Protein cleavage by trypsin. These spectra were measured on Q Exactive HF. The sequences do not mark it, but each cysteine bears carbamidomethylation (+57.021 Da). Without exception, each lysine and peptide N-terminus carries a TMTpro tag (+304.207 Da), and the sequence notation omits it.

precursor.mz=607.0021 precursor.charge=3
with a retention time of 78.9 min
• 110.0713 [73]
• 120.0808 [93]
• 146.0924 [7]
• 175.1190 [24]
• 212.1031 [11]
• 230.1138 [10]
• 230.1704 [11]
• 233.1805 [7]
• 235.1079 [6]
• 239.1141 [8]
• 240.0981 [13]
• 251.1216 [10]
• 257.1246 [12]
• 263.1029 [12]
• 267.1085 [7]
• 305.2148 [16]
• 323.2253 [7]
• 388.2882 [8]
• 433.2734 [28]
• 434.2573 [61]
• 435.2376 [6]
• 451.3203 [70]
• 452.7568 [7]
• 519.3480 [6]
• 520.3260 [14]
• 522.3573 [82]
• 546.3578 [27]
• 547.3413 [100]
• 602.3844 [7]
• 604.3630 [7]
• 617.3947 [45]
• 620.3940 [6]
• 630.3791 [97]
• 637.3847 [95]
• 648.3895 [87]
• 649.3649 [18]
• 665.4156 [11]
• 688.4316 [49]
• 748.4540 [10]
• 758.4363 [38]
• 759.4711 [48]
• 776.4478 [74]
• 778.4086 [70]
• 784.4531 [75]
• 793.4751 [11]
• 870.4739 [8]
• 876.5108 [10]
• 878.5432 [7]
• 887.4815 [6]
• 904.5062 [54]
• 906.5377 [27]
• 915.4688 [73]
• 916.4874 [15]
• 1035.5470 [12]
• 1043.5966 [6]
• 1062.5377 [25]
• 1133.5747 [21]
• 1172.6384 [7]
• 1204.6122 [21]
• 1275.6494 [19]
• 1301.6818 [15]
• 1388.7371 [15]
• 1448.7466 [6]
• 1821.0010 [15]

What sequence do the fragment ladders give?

The uncharged mass of the precursor at m/z 607.0021 (3+) is 1817.984 Da.

y series read C-terminus first; origin at water plus a proton (19.018):
y1 451.3203: +432.3025 = K(+304.21)
y2 522.3573: +71.0370 = A
y3 637.3847: +115.0274 = D
y4 784.4531: +147.0684 = F
Going from the last y ion to the whole peptide (MH+): 1034.54 = a gap that this step does not resolve

b ladder from the N-terminus, baseline proton = 1.007:
b1 434.2573: +433.2500 = E with the terminal +304.21
b2 547.3413: +113.0840 = L/I
b3 648.3895: +101.0482 = T
b4 776.4478: +128.0583 = Q
b5 904.5062: +128.0584 = Q
b6 1035.5470: +131.0408 = M

With a calculated mass of 1817.984 Da, ELTQQMFDAK is the matched peptide. The steps do not tell L from I, so the letters chosen there are not shown by the ladders.

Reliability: 0.99
Labelled peaks: 120.0808 (immonium F), 212.1031 (internal TQ-H2O), 230.1138 (internal TQ), 235.1079 (internal FD-CO), 257.1246 (internal QQ), 263.1029 (internal FD), 305.2148 (whole tag), 434.2573 (b1), 451.3203 (y1), 519.3480 (a2), 522.3573 (y2), 547.3413 (b2), 620.3940 (a3), 630.3791 (b3-H2O), 637.3847 (y3), 648.3895 (b3), 748.4540 (a4), 758.4363 (b4-H2O), 776.4478 (b4), 784.4531 (y4), 876.5108 (a5), 887.4815 (b5-NH3), 904.5062 (b5), 1035.5470 (b6)